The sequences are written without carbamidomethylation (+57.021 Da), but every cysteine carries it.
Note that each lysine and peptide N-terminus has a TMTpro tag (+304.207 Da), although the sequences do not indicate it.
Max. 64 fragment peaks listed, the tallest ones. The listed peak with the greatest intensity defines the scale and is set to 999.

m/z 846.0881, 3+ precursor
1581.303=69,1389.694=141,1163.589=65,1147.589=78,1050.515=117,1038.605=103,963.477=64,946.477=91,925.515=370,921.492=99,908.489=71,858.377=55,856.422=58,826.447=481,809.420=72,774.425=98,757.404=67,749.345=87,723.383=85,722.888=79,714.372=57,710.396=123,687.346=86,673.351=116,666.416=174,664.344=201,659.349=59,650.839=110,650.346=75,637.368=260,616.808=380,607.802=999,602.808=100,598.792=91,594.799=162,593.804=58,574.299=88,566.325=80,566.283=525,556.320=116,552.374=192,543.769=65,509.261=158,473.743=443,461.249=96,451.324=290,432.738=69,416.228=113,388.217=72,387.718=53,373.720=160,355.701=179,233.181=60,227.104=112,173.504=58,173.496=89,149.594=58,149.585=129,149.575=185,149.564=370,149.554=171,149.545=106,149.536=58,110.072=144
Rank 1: HGGPGPGGPEPELSTITEGSEAR - 90%
Molecular formula: C101[13C]7H171N29[15N]2O39 | Intensity explained: 17% | Backbone bonds with an ion: 9 of 22 | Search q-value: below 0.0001 | Organism: Mus musculus | Precursor neutral mass: 2535.242 Da
Fragment matches:
mz,ion
749.345,y7
963.477,y9 +TI
1050.515,y10 +S
1163.589,y11 +L
1389.694,y13 +PE
556.320,b3 +HGG
710.396,b5 +PG
355.701,b5 2+
432.738,b7 2+ +PG
921.492,b8 +G
461.249,b8 2+
1147.589,b10 +PE
574.299,b10 2+
687.346,b12 2+ +PE
856.422,y17-H2O 2+
110.072,Imm-H

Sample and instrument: Species: Mus musculus. Digestion of the proteins employed trypsin. The instrument was Orbitrap Fusion, and the fragmentation method was HCD.